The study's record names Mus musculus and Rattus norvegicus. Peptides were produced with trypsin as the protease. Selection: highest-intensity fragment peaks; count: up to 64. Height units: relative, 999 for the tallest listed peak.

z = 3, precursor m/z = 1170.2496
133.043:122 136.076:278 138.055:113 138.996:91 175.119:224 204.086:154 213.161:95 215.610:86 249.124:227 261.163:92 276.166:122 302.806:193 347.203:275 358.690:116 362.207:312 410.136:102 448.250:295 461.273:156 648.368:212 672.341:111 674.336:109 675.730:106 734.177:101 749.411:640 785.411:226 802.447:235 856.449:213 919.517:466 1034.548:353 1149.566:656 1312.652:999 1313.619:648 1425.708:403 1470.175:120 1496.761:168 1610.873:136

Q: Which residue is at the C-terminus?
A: Residue: arginine (R).

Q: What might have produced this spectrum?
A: {"TFLVNNLASGTMYDLC(cam)VLAIYDDGITSLTATR": 0.99}

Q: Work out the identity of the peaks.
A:
133.043	C(cam) immonium
136.076	Y immonium
175.119	y1
213.161	internal LV
249.124	b2
276.166	y2
347.203	y3
362.207	b3
410.136	internal MYD
448.250	y4
461.273	b4
648.368	y6
672.341	b6-NH3
749.411	y7
785.411	b7-NH3
802.447	b7
856.449	b8-NH3
919.517	y9
1034.548	y10
1149.566	y11
1312.652	y12
1425.708	y13
1496.761	y14

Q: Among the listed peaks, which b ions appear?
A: b2, b3, b4 and b7.

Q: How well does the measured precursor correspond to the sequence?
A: Taking 1170.2495 as the calculated m/z, the error equals +0.1 ppm.

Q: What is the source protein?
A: Leucine-rich repeat and fibronectin type-III domain-containing protein 5 (Lrfn5, Q8BXA0, Mus musculus), residues 470 to 501 (not unique: other genes encoding it, 1).